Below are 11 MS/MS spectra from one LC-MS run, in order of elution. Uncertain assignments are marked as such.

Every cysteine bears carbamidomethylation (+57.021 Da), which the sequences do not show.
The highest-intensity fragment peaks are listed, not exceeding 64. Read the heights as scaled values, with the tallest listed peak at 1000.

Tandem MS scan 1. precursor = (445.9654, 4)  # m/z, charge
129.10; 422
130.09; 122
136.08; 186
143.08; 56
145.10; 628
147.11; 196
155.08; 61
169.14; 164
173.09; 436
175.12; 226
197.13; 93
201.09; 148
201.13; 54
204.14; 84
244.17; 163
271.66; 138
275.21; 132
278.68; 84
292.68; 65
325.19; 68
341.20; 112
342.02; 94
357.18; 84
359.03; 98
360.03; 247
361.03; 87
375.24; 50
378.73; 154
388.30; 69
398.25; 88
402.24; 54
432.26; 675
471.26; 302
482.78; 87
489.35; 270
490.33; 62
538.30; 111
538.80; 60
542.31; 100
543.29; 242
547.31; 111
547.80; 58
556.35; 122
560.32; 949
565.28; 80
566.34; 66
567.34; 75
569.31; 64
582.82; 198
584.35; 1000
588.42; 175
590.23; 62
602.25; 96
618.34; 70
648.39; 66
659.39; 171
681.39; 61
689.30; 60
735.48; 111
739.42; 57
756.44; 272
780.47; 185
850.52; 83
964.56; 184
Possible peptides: {"SGEYHCVYHFVSAPK": "25%", "something unlisted": "75%"}
Peaks accounted for:
y1-H2O: 129.10
y1: 147.11
Imm-Y: 136.08
y1-NH3: 130.09
y4: 402.24

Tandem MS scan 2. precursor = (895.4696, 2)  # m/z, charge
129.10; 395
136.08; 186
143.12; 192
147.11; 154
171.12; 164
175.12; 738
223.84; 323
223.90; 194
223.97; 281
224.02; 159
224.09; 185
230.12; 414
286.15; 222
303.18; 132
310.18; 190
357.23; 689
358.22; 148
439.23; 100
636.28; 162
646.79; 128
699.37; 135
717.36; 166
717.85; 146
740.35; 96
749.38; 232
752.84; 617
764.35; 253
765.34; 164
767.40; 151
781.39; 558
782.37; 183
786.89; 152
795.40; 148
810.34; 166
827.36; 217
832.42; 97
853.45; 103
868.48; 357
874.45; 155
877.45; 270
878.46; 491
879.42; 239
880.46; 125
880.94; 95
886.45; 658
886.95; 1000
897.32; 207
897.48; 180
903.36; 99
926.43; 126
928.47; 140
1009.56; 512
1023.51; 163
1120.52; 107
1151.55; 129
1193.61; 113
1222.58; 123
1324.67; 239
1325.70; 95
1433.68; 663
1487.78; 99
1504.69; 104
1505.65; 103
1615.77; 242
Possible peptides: {"LSRPNAQELPSMYQR": "99%"}
Modified residues: none | Formula: C76H124N24O24S | Mass error: +17.1 ppm | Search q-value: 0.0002 | Taxon: Homo sapiens
Peaks accounted for:
prec-NH3(2+): 886.95
y1: 175.12
b3: 357.23
y12: 1433.68
prec-H2O(2+): 886.45
b9: 1009.56
b8-H2O: 878.46
y7-NH3: 877.45
y6-NH3: 764.35
b14: 1615.77
b12: 1324.67
b8-NH3: 879.42
y2-NH3: 286.15
Imm-Y: 136.08
y12(2+): 717.36
y8: 1023.51
y13-NH3(2+): 786.89
y13(2+): 795.40
y2: 303.18
y9: 1151.55
y10: 1222.58
b11: 1193.61
y7-NH3(2+): 439.23

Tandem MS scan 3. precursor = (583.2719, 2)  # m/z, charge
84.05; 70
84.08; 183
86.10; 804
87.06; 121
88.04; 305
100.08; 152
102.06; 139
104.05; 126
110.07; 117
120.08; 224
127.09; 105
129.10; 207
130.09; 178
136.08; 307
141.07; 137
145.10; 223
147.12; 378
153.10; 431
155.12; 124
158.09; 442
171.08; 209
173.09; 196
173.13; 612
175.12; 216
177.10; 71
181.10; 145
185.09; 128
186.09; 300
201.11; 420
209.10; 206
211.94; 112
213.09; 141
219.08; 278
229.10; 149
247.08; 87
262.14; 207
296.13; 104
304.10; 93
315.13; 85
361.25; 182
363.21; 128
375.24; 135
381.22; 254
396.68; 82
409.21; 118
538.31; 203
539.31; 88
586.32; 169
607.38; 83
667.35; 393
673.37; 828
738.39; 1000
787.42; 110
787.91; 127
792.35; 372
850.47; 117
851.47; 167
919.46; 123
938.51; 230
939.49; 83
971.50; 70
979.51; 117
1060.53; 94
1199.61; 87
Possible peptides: {"DMGFEPDVQK": "45%", "something unlisted": "55%"}
Peaks accounted for:
y1: 147.12
a1: 88.04
a2: 219.08
Imm-F: 120.08
y1-H2O: 129.10
Imm-K-NH3: 84.08
y1-NH3: 130.09
y5: 586.32
Imm-E: 102.06
Imm-M: 104.05
y8: 919.46
b3: 304.10
b2: 247.08
Imm-E-H2O: 84.05

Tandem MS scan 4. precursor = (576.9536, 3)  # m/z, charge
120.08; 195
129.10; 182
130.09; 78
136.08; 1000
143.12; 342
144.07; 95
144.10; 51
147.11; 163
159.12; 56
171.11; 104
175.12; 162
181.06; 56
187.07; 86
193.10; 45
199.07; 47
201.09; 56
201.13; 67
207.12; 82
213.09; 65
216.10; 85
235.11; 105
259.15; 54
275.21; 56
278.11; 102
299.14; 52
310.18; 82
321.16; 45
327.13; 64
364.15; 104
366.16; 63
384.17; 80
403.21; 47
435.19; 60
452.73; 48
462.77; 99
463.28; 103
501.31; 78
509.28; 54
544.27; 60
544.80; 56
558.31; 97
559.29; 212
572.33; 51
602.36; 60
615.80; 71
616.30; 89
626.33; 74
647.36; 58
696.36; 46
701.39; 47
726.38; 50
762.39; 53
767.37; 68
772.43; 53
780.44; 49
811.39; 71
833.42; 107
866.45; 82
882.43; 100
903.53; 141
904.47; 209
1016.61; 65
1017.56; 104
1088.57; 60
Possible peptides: {"GGYAEYALAADHTVYK": "99%"}
Modified residues: none | Formula: C79H113N19O25 | Mass error: +13.6 ppm | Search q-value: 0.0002 | Taxon: Homo sapiens
Peaks accounted for:
Imm-Y: 136.08
y8: 904.47
y1-H2O: 129.10
y1: 147.11
y7: 833.42
y9: 1017.56
int. YAE: 364.15
b3: 278.11
y2: 310.18
y1-NH3: 130.09
y11(2+): 626.33
y10: 1088.57
int. AEYA: 435.19
y5: 647.36
y10(2+): 544.80
y9(2+): 509.28
y6: 762.39
y8(2+): 452.73

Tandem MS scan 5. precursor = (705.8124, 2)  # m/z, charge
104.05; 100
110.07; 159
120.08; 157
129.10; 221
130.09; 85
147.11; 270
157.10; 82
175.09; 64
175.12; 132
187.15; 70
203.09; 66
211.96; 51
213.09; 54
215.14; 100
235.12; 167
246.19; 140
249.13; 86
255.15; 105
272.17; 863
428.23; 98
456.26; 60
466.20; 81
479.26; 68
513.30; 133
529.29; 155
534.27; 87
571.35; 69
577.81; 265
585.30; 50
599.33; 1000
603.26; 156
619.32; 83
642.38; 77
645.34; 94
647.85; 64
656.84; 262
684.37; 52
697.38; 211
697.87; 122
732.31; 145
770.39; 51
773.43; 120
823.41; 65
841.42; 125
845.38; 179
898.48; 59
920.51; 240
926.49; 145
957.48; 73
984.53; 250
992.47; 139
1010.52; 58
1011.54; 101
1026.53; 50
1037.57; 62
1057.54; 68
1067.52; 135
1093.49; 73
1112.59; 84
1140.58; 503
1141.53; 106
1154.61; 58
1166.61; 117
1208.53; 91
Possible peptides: {"MADTFLEHMCR": "85%", "something unlisted": "15%"}
Modified residues: only the fixed ones | Formula: C58H91N17O18S3 | Mass error: +15.0 ppm | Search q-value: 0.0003 | Taxon: Homo sapiens
Peaks accounted for:
y6: 845.38
Imm-H: 110.07
Imm-F: 120.08
y4: 603.26
y5: 732.31
y7: 992.47
y1: 175.12
Imm-M: 104.05
y9: 1208.53
y3: 466.20
y8: 1093.49
b2: 203.09
a2: 175.09

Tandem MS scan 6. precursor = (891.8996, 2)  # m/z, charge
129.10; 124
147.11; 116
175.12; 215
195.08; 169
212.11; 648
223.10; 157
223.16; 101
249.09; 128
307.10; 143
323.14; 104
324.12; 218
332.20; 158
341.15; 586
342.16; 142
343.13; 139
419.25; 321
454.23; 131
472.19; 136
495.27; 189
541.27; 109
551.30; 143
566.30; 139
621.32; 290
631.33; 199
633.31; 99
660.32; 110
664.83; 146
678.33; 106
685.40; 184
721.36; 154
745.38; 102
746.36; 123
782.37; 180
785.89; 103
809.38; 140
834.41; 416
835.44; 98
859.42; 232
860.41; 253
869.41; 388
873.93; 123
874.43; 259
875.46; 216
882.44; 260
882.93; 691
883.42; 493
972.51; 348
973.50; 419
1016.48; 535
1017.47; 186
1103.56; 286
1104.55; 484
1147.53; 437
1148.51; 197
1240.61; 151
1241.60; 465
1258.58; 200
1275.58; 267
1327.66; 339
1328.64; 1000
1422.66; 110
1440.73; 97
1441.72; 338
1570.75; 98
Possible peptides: {"EGSSFQMFSSEAYGQK": "90%"}
Modified residues: none | Formula: C77H111N19O28S | Mass error: +15.7 ppm | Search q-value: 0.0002 | Taxon: Homo sapiens
Peaks accounted for:
y9: 1016.48
y10: 1147.53
y8: 869.41
y11: 1275.58
y11-NH3: 1258.58
y4: 495.27
y7: 782.37
y3: 332.20
b4-H2O: 343.13
y5: 566.30
y1-H2O: 129.10
y1: 147.11
y12: 1422.66

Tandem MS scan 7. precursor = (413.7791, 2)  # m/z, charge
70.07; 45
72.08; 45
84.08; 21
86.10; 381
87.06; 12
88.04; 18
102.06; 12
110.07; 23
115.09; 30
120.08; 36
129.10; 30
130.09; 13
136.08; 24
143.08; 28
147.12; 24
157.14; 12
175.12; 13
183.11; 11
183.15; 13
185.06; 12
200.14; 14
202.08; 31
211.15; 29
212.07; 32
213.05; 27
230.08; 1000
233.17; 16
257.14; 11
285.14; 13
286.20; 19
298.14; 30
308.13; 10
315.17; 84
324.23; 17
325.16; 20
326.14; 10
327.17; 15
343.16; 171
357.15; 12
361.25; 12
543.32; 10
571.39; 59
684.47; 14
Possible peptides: {"AALPLLTK": "60%", "something unlisted": "40%"}
Peaks accounted for:
Imm-L/I: 86.10
y5: 571.39
Imm-P: 70.07
a2: 115.09
y1-H2O: 129.10
b2: 143.08
y1: 147.12
Imm-K-NH3: 84.08
y5(2+): 286.20
int. LPL: 324.23
y6: 684.47
y1-NH3: 130.09
y3: 361.25

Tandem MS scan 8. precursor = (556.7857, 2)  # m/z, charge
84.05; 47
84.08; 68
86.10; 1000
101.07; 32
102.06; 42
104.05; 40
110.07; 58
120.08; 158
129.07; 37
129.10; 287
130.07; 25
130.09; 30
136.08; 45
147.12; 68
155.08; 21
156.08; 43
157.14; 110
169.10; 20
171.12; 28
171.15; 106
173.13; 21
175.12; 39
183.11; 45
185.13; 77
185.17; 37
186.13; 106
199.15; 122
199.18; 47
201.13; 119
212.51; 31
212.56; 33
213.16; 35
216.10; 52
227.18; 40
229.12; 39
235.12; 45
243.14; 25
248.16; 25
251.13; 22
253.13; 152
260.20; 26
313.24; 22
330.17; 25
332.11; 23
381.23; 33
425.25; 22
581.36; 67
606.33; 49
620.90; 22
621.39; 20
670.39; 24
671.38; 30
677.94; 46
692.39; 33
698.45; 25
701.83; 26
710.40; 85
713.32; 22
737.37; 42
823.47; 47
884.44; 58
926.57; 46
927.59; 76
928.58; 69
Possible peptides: {"EVFMCSVLK": "75%", "something unlisted": "25%"}
Peaks accounted for:
Imm-L/I: 86.10
y1-H2O: 129.10
Imm-F: 120.08
a2: 201.13
y1: 147.12
Imm-K-NH3: 84.08
y7: 884.44
y5: 606.33
Imm-E-H2O: 84.05
y6: 737.37
a1: 102.06
Imm-M: 104.05
b2: 229.12
y1-NH3: 130.09
y2: 260.20

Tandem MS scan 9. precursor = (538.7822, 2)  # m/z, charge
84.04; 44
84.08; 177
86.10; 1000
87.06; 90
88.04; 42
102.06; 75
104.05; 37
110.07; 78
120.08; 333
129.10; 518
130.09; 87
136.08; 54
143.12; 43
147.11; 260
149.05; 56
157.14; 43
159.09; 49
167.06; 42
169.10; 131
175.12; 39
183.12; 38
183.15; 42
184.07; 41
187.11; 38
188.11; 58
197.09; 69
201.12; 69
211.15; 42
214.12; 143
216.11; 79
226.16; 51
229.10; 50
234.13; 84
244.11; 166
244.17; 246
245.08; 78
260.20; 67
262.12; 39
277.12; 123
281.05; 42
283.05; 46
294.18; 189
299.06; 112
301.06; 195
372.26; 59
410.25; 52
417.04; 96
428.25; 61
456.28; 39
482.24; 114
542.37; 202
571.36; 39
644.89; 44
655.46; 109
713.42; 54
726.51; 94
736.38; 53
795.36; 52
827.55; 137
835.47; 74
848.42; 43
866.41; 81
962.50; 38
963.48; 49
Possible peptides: {"LPAWFDEAK": "65%", "something unlisted": "35%"}
Peaks accounted for:
Imm-L/I: 86.10
y1-H2O: 129.10
Imm-F: 120.08
y1: 147.11
Imm-K-NH3: 84.08
y8(2+): 482.24
y1-NH3: 130.09
y7: 866.41
Imm-E: 102.06
y2-NH3: 201.12
Imm-W: 159.09
Imm-E-H2O: 84.04
Imm-D: 88.04
b2: 211.15
a2: 183.15

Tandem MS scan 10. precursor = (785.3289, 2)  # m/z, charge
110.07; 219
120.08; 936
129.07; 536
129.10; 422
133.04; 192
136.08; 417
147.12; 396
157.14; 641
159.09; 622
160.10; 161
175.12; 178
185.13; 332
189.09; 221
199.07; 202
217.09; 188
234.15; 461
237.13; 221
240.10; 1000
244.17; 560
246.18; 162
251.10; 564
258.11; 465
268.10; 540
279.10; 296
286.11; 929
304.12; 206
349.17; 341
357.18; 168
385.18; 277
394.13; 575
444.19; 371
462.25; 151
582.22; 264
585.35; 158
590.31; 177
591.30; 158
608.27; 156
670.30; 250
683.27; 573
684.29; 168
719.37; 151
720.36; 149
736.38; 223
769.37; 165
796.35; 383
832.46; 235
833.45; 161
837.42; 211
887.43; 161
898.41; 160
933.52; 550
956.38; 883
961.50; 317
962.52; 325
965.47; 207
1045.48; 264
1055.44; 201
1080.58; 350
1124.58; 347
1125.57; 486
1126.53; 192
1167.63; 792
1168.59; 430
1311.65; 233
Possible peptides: {"DYDMFEVCFESK": "95%"}
Modified residues: only the fixed ones | Formula: C69H96N14O24S2 | Mass error: +17.1 ppm | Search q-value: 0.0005 | Taxon: Homo sapiens
Peaks accounted for:
Imm-F: 120.08
b3: 394.13
a2: 251.10
y2: 234.15
y1-H2O: 129.10
Imm-Y: 136.08
y1: 147.12
b2: 279.10
y8: 1045.48
y5: 670.30
Imm-C(cam): 133.04
y6: 769.37
y7: 898.41

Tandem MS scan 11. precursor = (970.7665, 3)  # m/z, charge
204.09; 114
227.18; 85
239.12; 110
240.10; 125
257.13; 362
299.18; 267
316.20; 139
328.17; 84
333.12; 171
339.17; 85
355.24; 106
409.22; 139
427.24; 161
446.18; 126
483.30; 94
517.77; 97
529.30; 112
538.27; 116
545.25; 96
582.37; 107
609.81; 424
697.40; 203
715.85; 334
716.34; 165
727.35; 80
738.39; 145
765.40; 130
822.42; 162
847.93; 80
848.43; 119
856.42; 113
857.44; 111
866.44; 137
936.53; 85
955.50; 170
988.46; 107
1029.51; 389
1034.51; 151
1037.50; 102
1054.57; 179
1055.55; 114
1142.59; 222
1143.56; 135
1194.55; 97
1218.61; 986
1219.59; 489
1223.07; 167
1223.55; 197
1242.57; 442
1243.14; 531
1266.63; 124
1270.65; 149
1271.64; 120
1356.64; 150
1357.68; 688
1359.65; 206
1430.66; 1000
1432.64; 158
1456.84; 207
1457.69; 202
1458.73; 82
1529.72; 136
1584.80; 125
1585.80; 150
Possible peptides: {"MEDSMDMDMSPLRPQNYLFGCELK picked at isotope +3": "35%", "MEDSMDMDMSPLRPQ(+0.98)NYLFGCELK picked at isotope +2": "20%", "something unlisted": "45%"}
Peaks accounted for (first sequence):
y8: 1029.51
y20(2+): 1223.07
y17(2+): 1034.51
y7: 866.44
y9: 1143.56
y7-H2O: 848.43

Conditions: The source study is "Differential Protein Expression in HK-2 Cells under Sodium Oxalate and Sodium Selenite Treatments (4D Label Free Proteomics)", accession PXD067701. The sample under study is from Homo sapiens. Sample conditions: strain: HK-2; material: cells. Protease for the digest: trypsin. The spectra come from Q Exactive, and fragmentation was by HCD.